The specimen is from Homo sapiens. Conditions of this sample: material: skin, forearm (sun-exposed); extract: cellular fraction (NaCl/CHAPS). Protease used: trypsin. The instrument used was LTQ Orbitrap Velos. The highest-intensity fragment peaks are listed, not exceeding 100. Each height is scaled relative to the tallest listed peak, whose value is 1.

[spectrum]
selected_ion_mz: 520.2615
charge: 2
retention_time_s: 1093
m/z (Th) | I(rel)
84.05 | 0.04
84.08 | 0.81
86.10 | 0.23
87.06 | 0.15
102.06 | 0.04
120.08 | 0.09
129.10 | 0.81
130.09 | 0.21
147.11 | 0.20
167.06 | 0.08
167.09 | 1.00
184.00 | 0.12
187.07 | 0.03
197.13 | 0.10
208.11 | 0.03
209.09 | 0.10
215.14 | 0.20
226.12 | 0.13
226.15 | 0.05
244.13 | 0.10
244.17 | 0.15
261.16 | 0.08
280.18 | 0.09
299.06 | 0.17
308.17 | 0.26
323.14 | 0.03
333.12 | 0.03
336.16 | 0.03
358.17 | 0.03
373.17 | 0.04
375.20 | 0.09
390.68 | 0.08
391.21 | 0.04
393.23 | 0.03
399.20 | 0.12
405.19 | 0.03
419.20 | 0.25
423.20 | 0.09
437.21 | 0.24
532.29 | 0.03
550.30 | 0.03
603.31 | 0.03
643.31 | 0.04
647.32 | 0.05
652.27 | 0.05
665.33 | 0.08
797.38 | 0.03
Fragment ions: 84.08 (imm(K-NH3)), 129.10 (y(1)-H2O), 419.20 (b(3)-H2O), 437.21 (b(3)), 86.10 (imm(L/I)), 130.09 (y(1)-NH3), 215.14 (a(2)), 147.11 (y(1)), 87.06 (imm(N)), 399.20 (y(6)++), 244.13 (y(2)-NH3), 423.20 (H(cam)LD internal), 375.20 (y(3)), 390.68 (y(6)-NH3++), 665.33 (b(5)), 261.16 (y(2)), 647.32 (b(5)-H2O), 102.06 (a(1)), 84.05 (imm(E-H2O)), 358.17 (y(3)-NH3), 797.38 (y(6)), 603.31 (y(5)), 550.30 (b(4)), 532.29 (b(4)-H2O)
Interpretation: ELH(cam)LDNNK (favoured)